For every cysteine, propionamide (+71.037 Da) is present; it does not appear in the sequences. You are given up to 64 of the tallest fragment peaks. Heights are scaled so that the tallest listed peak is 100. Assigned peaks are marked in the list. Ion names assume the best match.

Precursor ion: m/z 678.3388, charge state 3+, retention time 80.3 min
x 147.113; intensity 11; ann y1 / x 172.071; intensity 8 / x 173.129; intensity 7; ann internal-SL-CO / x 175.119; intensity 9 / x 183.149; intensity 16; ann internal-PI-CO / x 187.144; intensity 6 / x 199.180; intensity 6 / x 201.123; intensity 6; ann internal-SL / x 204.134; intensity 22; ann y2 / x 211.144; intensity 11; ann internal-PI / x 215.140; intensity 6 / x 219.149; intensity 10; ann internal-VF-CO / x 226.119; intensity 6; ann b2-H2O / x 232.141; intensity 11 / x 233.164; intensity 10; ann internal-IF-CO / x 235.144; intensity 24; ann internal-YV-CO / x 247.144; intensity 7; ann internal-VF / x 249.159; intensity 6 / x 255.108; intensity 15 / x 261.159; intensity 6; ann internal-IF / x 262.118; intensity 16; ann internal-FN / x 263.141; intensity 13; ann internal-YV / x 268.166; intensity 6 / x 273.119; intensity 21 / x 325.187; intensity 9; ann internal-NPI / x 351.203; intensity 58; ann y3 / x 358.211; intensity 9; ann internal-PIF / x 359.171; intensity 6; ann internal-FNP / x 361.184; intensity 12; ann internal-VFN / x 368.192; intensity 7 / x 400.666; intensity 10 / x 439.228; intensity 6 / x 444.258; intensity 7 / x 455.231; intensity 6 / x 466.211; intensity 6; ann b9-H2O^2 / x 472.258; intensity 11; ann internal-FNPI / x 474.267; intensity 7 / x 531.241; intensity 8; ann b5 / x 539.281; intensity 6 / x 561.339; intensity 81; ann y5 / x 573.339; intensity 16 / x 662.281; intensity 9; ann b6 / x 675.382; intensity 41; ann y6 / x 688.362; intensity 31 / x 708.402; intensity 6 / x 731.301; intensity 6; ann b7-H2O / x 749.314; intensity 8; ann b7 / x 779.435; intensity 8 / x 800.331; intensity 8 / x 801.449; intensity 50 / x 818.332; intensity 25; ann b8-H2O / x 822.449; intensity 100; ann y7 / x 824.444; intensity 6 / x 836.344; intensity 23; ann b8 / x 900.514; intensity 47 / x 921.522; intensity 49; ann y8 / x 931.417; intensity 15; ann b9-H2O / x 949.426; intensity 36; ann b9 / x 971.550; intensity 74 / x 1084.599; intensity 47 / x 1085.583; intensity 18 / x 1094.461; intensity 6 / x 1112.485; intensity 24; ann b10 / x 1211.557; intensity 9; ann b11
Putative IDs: {"DKETGMSSLYVFNPIFGK": 0.99}
Theoretical neutral mass: 2031.9976 Da
Precursor error: -1.5 ppm
Explained intensity: 61%
Cleavages seen: 12 of 17
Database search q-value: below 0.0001
Protein's organism: Bos taurus
Precursor neutral mass: 2031.995 Da
Residues the ladder does not order: D1-G5, P14-I15

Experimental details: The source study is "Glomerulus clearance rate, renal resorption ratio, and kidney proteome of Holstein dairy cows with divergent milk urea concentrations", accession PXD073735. Sample: Bos taurus. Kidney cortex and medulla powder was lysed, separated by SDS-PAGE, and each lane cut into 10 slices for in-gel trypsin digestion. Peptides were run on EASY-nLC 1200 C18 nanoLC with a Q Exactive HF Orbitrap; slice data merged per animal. Conditions of this sample: strain: German Holstein; material: kidney cortex and medulla; medium: total mixed ration, 15% crude protein. Peptides were produced with trypsin as the protease. The experiment used Q Exactive HF as its mass spectrometer.